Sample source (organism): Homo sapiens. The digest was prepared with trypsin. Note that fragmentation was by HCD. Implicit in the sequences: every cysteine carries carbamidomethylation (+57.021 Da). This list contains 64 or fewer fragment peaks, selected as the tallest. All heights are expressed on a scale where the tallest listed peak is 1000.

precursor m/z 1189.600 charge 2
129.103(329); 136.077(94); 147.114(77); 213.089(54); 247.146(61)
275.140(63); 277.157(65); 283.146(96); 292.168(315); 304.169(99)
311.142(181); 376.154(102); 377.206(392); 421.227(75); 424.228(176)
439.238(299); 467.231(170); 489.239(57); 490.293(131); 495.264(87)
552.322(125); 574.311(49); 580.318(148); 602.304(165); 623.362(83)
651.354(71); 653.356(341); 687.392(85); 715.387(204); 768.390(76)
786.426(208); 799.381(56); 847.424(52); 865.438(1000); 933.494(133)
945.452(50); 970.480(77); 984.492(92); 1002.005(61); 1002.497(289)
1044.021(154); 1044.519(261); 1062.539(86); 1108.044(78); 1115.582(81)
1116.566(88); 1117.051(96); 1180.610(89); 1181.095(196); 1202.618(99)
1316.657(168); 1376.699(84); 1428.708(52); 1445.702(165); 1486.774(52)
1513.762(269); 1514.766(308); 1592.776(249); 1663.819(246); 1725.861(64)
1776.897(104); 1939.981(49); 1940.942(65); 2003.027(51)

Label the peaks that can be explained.
147.11 = y1 +K; 377.21 = y3 +TE; 490.29 = y4 +I; 653.36 = y5 +Y; 768.39 = y6 +D; 865.44 = y7 +P; 1002.50 = y8 +H; 1115.58 = y9 +L; 1202.62 = y10 +S; 1316.66 = y11 +N; 1445.70 = y12 +E; 1592.78 = y13 +F; 1663.82 = y14 +A; 1776.90 = y15 +L; 970.48 = y16²⁺ +Y; 1044.02 = y17²⁺ +F; 292.17 = b2 +YK; 439.24 = b3 +F; 602.30 = b4 +Y; 715.39 = b5 +L; 786.43 = b6 +A; 933.49 = b7 +F; 1062.54 = b8 +E; 1376.70 = b11 +NSL; 1513.76 = b12 +H; 129.10 = y1-H2O; 847.42 = y7-H2O; 984.49 = y8-H2O; 275.14 = b2-NH3; 421.23 = b3-H2O; 1044.52 = b8-H2O; 574.31 = a4; 687.39 = a5; 1181.10 = precursor-NH3²⁺; 213.09 = int(PD); 277.16 = int(YL); 283.15 = int(FY-CO); 311.14 = int(FY); 376.15 = int(PDY); 424.23 = int(FYL); 489.24 = int(PDYI); 495.26 = int(FYLA); 552.32 = int(KFYL); 136.08 = Y immonium; 1514.77 = b12 iso1

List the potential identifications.
YKFYLAFENSLHPDYITEK
Est. probability: 0.99